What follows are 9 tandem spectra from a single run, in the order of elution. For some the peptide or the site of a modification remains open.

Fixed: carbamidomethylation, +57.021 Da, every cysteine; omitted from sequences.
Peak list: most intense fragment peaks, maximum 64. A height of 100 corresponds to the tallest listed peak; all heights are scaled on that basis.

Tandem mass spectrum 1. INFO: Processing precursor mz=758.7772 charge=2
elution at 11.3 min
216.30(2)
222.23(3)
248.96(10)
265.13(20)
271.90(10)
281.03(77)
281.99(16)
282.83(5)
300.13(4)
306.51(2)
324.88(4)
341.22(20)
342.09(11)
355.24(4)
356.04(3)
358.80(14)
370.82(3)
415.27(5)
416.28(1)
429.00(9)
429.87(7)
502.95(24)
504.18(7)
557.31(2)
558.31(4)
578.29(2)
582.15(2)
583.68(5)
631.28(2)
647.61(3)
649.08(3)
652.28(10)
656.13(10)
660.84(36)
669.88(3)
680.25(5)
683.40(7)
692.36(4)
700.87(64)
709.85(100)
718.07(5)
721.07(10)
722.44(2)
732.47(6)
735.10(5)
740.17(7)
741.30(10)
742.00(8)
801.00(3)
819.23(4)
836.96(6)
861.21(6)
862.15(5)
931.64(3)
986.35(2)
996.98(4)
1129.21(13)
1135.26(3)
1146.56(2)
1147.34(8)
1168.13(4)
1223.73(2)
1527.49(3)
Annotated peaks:
m/z 271.90: y2+
m/z 358.80: y3+
m/z 582.15: y6-H3PO4+
m/z 656.13: b6+
m/z 680.25: y6+
m/z 709.85: p-H3PO4++
m/z 819.23: b7-H2O+
m/z 836.96: b7+
m/z 861.21: y7+
m/z 1147.34: b11-H3PO4+
Possible peptides:
1. SKS(+79.97)ATTT(+79.97)PS(+79.97)GSPR	25%
2. SKS(+79.97)ATTT(+79.97)PSGS(+79.97)PR	25%
3. S(+79.97)KSATTT(+79.97)PS(+79.97)GSPR	15%
4. S(+79.97)KSATTT(+79.97)PSGS(+79.97)PR	15%
Same sequence; the site is what is uncertain.
Precursor neutral mass: 1515.540 Da

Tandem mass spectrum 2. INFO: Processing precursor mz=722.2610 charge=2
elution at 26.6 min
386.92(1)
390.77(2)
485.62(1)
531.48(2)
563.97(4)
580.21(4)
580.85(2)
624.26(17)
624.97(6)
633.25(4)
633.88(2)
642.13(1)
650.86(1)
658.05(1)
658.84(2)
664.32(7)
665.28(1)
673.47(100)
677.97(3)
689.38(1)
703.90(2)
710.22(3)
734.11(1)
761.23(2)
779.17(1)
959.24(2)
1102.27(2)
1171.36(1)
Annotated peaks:
m/z 386.92: b4-H3PO4+
m/z 580.21: y9-H3PO4++
m/z 673.47: p-H3PO4++
m/z 710.22: b6+
m/z 779.17: b7-H3PO4+
m/z 1171.36: b10-H3PO4+
Possible peptides:
1. VSMS(+79.97)PKS(+79.97)PQS(+79.97)R	95%
Modifications: phosphorylation on S4, phosphorylation on S7 and phosphorylation on S10 | Elemental formula: C49H89N16O26P3S | Theoretical neutral mass: 1442.5067 Da | Precursor error: +0.5 ppm | Share of listed intensity explained: 62% | Precursor neutral mass: 1442.507 Da

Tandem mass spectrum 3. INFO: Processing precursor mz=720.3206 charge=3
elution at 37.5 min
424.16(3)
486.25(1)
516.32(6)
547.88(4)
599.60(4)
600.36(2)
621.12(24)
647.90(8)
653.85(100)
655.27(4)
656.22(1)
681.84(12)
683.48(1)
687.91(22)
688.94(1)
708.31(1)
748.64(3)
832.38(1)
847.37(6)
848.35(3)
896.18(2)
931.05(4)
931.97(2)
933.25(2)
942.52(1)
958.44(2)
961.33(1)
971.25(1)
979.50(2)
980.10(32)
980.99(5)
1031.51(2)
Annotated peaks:
m/z 424.16: y7++
m/z 599.60: y10++
m/z 621.12: y17-H3PO4+++ or y16+++
m/z 653.85: y17+++
m/z 687.91: p-H3PO4+++
m/z 748.64: y13++
m/z 847.37: y7+
m/z 931.05: y17-H3PO4++
m/z 980.10: y17++
m/z 1031.51: y9+
Possible peptides:
1. LSPAKS(+79.97)PSLS(+79.97)PSPPS(+79.97)PIEK	60%
2. LS(+79.97)PAKSPSLS(+79.97)PSPPS(+79.97)PIEK	10%
3. LSPAKS(+79.97)PSLS(+79.97)PS(+79.97)PPSPIEK	10%
Same sequence; the site is what is uncertain.
Precursor neutral mass: 2157.940 Da

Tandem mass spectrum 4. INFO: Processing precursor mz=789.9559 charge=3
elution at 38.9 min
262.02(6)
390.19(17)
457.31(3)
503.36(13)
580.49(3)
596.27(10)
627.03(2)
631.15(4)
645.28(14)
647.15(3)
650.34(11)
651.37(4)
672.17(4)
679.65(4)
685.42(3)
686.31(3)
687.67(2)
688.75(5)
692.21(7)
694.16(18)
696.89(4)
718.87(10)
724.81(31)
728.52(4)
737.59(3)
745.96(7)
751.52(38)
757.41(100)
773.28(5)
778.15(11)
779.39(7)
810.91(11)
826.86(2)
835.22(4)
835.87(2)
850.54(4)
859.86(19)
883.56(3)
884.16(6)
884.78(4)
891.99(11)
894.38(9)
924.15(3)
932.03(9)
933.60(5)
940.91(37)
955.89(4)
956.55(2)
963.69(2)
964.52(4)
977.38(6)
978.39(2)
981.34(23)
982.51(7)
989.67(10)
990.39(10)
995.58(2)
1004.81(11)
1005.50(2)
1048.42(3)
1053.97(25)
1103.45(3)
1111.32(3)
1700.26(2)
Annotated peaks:
m/z 262.02: y2+
m/z 390.19: y3+
m/z 457.31: b4+
m/z 503.36: y4+
m/z 596.27: a5+
m/z 645.28: b12-H3PO4++
m/z 650.34: y5+
m/z 651.37: y5+ M+1
m/z 688.75: b13-H3PO4++
m/z 694.16: b12++
m/z 757.41: p-H3PO4+++
m/z 773.28: b6-H2O+
m/z 810.91: b15-H3PO4++
m/z 859.86: b15++
m/z 884.16: b16-H3PO4++
m/z 894.38: y7+
m/z 940.91: b17-H3PO4++
m/z 956.55: y16++
m/z 977.38: b8+
m/z 978.39: b8+ M+1
m/z 989.67: b17++
m/z 1004.81: b18-H3PO4++ or y17-NH3++
m/z 1048.42: b19-H3PO4++
m/z 1053.97: b18++ or y18-H2O++
m/z 1103.45: b10-H3PO4+
Possible peptides:
1. SRVNS(+79.97)S(+79.97)GES(+79.97)GGESDEFLQSR	60%
2. S(+79.97)RVNS(+79.97)SGES(+79.97)GGESDEFLQSR	15%
3. S(+79.97)RVNSS(+79.97)GES(+79.97)GGESDEFLQSR	15%
Same sequence; the site is what is uncertain.
Precursor neutral mass: 2366.846 Da

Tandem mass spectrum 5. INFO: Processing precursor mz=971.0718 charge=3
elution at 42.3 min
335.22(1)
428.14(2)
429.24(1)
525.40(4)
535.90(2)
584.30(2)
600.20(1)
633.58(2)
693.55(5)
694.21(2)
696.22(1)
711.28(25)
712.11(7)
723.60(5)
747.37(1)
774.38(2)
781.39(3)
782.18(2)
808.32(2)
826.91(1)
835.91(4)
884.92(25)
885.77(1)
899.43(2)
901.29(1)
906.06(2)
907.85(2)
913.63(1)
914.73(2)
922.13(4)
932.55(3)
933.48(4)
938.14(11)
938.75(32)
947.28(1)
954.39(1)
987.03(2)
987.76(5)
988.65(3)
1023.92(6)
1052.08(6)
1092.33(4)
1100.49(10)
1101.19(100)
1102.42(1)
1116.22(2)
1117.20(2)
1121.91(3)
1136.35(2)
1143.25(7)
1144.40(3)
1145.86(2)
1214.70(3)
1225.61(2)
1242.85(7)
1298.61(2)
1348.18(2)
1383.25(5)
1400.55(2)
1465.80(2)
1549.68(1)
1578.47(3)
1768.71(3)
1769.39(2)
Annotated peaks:
m/z 525.40: y5+
m/z 694.21: b7-NH3+
m/z 711.28: b7+
m/z 712.11: b7+ M+1
m/z 835.91: y15-H3PO4++
m/z 884.92: y15++
m/z 938.75: p-H3PO4+++
m/z 1023.92: y17++
m/z 1052.08: y19-H3PO4++
m/z 1101.19: y19++
m/z 1143.25: b11+
m/z 1144.40: b11+ M+1
m/z 1383.25: b25++
m/z 1465.80: b14+
m/z 1768.71: y15+
Possible peptides:
1. LGEQGPEPGPT(+79.97)PPQT(+79.97)PT(+79.97)PPST(+79.97)PPLAK	50%
2. LGEQGPEPGPT(+79.97)PPQT(+79.97)PT(+79.97)PPS(+79.97)TPPLAK	30%
3. LGEQGPEPGPT(+79.97)PPQT(+79.97)PTPPS(+79.97)T(+79.97)PPLAK	5%
Same sequence; the site is what is uncertain.
Precursor neutral mass: 2910.194 Da

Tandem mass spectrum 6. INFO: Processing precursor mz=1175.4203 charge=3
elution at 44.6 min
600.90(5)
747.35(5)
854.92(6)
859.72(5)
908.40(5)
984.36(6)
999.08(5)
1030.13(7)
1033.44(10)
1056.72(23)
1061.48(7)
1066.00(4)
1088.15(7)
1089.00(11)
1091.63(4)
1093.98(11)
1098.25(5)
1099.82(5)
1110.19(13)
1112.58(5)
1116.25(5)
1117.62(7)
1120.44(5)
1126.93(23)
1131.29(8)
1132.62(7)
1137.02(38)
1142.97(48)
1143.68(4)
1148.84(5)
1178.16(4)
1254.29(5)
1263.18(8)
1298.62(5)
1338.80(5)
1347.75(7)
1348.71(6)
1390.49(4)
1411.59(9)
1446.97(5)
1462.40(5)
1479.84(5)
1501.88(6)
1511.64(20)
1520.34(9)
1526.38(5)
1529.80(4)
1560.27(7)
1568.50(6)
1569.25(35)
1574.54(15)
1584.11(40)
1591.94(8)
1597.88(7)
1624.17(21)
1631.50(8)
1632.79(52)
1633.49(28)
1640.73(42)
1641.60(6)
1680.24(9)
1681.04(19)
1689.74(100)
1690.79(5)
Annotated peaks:
m/z 854.92: y15++
m/z 859.72: b15-H3PO4++
m/z 1030.13: b17++
m/z 1056.72: b28-H3PO4+++
m/z 1126.93: b29+++
m/z 1137.02: y29+++
m/z 1142.97: p-H3PO4+++
m/z 1298.62: y22-H3PO4++
m/z 1347.75: y22++
m/z 1411.59: b23++
m/z 1446.97: b24++
m/z 1462.40: b25-H3PO4++
m/z 1511.64: b25++
m/z 1520.34: b26-H3PO4++
m/z 1569.25: b26++
m/z 1584.11: b28-H3PO4++
m/z 1624.17: b28-H2O++
m/z 1632.79: b28++
m/z 1640.73: b29-H3PO4++
m/z 1681.04: b29-NH3++ or b29-H2O++
m/z 1689.74: b29++
Possible peptides:
1. DDGDEEGLLT(+79.97)HS(+79.97)EEELEHS(+79.97)QDTDAEDGALQ	35%
2. DDGDEEGLLT(+79.97)HS(+79.97)EEELEHSQDT(+79.97)DAEDGALQ	35%
3. DDGDEEGLLTHS(+79.97)EEELEHS(+79.97)QDT(+79.97)DAEDGALQ	10%
4. DDGDEEGLLT(+79.97)HSEEELEHS(+79.97)QDT(+79.97)DAEDGALQ	5%
Same sequence; the site is what is uncertain.
Precursor neutral mass: 3523.239 Da

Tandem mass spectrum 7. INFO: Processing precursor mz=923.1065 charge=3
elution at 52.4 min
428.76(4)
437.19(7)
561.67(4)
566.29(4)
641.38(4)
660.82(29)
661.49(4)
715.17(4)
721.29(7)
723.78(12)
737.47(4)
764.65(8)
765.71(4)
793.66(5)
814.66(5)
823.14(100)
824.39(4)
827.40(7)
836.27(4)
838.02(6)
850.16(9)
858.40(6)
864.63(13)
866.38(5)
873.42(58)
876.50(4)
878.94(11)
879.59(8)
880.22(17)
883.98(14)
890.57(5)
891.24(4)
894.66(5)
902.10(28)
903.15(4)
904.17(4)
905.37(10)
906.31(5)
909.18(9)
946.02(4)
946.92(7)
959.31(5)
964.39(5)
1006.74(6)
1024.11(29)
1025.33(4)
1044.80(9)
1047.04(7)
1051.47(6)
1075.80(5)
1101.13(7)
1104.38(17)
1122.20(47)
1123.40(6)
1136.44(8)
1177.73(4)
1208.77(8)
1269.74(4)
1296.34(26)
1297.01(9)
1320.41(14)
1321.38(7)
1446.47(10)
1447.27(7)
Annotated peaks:
m/z 437.19: y3+
m/z 660.82: y11++
m/z 723.78: b14++
m/z 823.14: y14++ or b16++
m/z 866.38: b9-H3PO4+
m/z 902.10: y16++
m/z 904.17: y7-H2O+
m/z 905.37: y7-NH3+
m/z 906.31: y7-NH3+ M+1
m/z 964.39: b9+
m/z 1024.11: b11-H3PO4+
m/z 1044.80: b20++
m/z 1104.38: y9-H2O+ or b11-H2O+
m/z 1122.20: y9+ or b11+
m/z 1296.34: b24++
m/z 1320.41: y11+
m/z 1321.38: y11+ M+1
m/z 1446.47: b14+
Possible peptides:
1. YPS(+79.97)PPVGSVSAPNLPTAEENLEYVR picked at isotope +1	80%
2. YPSPPVGS(+79.97)VSAPNLPTAEENLEYVR picked at isotope +1	5%
Same sequence; the site is what is uncertain.
Precursor neutral mass: 2766.298 Da (M+1 peak)

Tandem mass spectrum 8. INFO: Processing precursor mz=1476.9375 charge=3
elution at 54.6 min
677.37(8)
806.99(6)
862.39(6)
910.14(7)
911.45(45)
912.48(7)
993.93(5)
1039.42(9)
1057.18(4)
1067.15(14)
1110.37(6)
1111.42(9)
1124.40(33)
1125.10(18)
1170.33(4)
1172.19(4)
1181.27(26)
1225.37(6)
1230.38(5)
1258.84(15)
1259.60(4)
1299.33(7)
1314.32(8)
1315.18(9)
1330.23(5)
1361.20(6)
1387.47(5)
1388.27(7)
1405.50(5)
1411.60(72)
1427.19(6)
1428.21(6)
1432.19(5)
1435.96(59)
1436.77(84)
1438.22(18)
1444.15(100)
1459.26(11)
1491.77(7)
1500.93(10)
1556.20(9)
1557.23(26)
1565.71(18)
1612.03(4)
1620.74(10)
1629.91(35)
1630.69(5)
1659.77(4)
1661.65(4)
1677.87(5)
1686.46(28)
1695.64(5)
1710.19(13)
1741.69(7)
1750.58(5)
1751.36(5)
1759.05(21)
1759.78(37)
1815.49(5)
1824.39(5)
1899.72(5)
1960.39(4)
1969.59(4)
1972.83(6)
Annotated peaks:
m/z 677.37: y12++
m/z 806.99: y15++
m/z 910.14: b7+
m/z 911.45: y8+
m/z 912.48: y8+ M+1
m/z 1039.42: y9+
m/z 1057.18: b8+
m/z 1067.15: y19++
m/z 1110.37: y10+
m/z 1124.40: y20++
m/z 1170.33: b9+
m/z 1181.27: y21++
m/z 1225.37: y11+
m/z 1230.38: y22++
m/z 1258.84: y23++
m/z 1299.33: b10+
m/z 1314.32: y24-H2O++ or y24-NH3++
m/z 1330.23: b11-H3PO4+
m/z 1427.19: y26-H2O++
m/z 1428.21: b11+
m/z 1435.96: y26++
m/z 1444.15: p-H3PO4+++
m/z 1459.26: b12-H3PO4+
m/z 1491.77: y27-H2O++
m/z 1500.93: y27++
m/z 1556.20: y28-H2O++
m/z 1557.23: b12+
m/z 1565.71: y28++
m/z 1620.74: y29-H2O++
m/z 1629.91: y29++
m/z 1659.77: b28++
m/z 1710.19: b30-H3PO4++
m/z 1741.69: y16+
m/z 1759.05: b30++ or b31-H3PO4++
m/z 1759.78: y31++
m/z 1824.39: y32++
m/z 1899.72: b33++
m/z 1969.59: b17-H3PO4+
Possible peptides:
1. TS(+79.97)ES(+79.97)SEEFLEEEPEQGVIDFEDESGDKDAQPALETQPR picked at isotope +1	35%
2. TS(+79.97)ESS(+79.97)EEFLEEEPEQGVIDFEDESGDKDAQPALETQPR picked at isotope +1	30%
3. TSES(+79.97)S(+79.97)EEFLEEEPEQGVIDFEDESGDKDAQPALETQPR picked at isotope +1	25%
Same sequence; the site is what is uncertain.
Precursor neutral mass: 4427.791 Da (M+1 peak)

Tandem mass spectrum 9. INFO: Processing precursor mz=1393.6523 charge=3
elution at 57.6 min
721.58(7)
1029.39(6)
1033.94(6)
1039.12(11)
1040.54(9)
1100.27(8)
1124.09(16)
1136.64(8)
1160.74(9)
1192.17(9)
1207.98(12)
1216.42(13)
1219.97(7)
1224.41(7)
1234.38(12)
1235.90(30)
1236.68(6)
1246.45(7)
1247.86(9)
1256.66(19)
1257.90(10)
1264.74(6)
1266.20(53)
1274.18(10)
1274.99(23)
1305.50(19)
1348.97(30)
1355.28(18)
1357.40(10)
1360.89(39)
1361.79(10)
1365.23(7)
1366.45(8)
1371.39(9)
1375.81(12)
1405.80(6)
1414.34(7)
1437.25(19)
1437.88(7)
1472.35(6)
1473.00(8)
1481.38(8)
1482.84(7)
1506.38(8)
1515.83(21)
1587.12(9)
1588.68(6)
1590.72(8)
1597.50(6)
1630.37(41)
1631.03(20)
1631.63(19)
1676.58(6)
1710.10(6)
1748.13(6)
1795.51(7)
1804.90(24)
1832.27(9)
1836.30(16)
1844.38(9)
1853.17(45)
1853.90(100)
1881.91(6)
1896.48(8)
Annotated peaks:
m/z 1124.09: b21++
m/z 1136.64: y10-H3PO4+
m/z 1160.74: y20++
m/z 1216.42: y10-H2O+
m/z 1234.38: y10+
m/z 1235.90: y33+++
m/z 1274.18: b25-H3PO4++
m/z 1274.99: b24++
m/z 1305.50: y11+
m/z 1360.89: p-H3PO4+++
m/z 1437.25: b27++
m/z 1473.00: b28++
m/z 1588.68: b15+
m/z 1630.37: y14+
m/z 1804.90: y32++
m/z 1844.38: y33-H2O++
m/z 1853.17: y33++
Possible peptides:
1. GQSTVPPCTAS(+79.97)PEPVKAAEQMSTLPIDAPS(+79.97)PLENLEQK picked at isotope +1	75%
2. GQSTVPPCT(+79.97)ASPEPVKAAEQMSTLPIDAPS(+79.97)PLENLEQK picked at isotope +1	10%
Same sequence; the site is what is uncertain.
Precursor neutral mass: 4177.935 Da (M+1 peak)

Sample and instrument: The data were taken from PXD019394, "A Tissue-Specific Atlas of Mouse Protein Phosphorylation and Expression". Species sampled: Mus musculus. The enzyme used for digestion was trypsin. Acquisition details: instrument LTQ Orbitrap, fragmentation CID. Low-resolution MS/MS; allow 0.5 m/z on fragment masses.